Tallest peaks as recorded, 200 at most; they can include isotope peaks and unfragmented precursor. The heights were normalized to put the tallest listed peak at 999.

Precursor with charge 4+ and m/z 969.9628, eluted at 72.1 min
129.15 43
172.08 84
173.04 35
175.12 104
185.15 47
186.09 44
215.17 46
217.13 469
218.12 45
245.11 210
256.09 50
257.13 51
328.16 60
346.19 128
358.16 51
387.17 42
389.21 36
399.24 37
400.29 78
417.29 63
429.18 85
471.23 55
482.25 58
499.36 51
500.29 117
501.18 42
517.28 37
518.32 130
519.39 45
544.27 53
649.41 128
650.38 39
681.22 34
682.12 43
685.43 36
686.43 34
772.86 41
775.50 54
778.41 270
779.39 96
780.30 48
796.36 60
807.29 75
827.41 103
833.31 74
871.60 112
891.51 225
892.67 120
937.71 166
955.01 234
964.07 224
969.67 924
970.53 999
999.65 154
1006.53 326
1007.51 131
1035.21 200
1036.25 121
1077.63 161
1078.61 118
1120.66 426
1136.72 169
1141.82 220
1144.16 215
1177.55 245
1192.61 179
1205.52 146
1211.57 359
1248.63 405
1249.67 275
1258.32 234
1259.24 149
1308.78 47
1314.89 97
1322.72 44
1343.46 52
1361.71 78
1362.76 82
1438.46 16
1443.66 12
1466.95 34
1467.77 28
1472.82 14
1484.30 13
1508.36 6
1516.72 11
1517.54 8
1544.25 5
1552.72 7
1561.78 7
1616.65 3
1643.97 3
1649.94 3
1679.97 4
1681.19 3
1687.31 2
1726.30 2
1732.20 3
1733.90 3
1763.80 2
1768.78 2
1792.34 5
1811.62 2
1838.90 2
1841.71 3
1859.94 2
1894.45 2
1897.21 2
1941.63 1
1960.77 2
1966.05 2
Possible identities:
- MLTTAGQAAVGSGDAHGDRSVFADAQLGNADIEMTLER as its M+1 isotope (0.45)
- MLTTAGQAAVGSGDAHGDRSVFADAQLGN(+0.98)ADIEMTLER (0.25)
- MLTTAGQAAVGSGDAHGDRSVFADAQ(+0.98)LGNADIEMTLER (0.10)
Precursor neutral mass: 3875.822 Da (M+1 peak)
What each peak is for the leading candidate: 175.12 y1, 217.13 a2, 245.11 b2, 328.16 b3-H2O, 346.19 b3, 399.24 y3-H2O, 400.29 y3-NH3, 417.29 y3, 429.18 b4-H2O, 500.29 b5-H2O or y4-H2O, 518.32 y4 or b5, 649.41 y5, 650.38 y5 isotope, 681.22 y12++, 685.43 b7-H2O, 772.86 b24+++, 778.41 y6, 779.39 y6 isotope, 827.41 b9-H2O, 891.51 y7, 892.67 y7 isotope, 1006.53 y8, 1007.51 y8 isotope, 1035.21 y30+++, 1077.63 y9, 1078.61 y9 isotope, 1120.66 y33+++ or b34+++, 1144.16 y34+++, 1177.55 y35+++, 1211.57 y36+++, 1248.63 y11, 1249.67 y11 isotope, 1258.32 b26++, 1308.78 y24++, 1314.89 b27++, 1343.46 b28++, 1361.71 y12, 1362.76 y12 isotope, 1438.46 y27++, 1466.95 y28++, 1472.82 y13-NH3, 1484.30 b31-H2O++

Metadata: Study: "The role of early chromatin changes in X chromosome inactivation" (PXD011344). In terms of species, the sample is from Mus musculus. Conditions of this sample: strain: TX1072 female embryonic stem cell line or derived clone; material: embryonic stem cell nuclear extract; extract: anti-FLAG immunoprecipitation, on-bead digest. Proteins were proteolysed with trypsin. These are HCD spectra acquired on Orbitrap Fusion. Fragment tolerance: 0.5 m/z.